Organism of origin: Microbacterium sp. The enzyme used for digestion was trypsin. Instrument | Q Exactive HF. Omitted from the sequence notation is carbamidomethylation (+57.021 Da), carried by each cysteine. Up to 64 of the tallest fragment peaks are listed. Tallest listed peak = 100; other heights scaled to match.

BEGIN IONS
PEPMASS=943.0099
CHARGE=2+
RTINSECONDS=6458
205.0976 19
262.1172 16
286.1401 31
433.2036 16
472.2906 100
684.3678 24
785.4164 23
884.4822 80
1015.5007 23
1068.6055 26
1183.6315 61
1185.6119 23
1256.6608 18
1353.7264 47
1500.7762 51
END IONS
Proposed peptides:
1) VGEVFGIDAIVTPDPVTR 99%
Molecular formula: C85H137N21O27; Theoretical neutral mass: 1883.9993 Da; Error: +3.2 ppm; Bond coverage: 8 of 17; Residues whose order the peaks leave open: V1-E3, V4-F5, G6-I7, A9-I10, P13-D14, P15-R18
Matched peaks: 472.2906 (y_4); 684.3678 (y_6); 785.4164 (y_7); 884.4822 (y_8); 1068.6055 (y_10); 1183.6315 (y_11); 1353.7264 (y_13); 286.1401 (b_3); 205.0976 (internal-FG)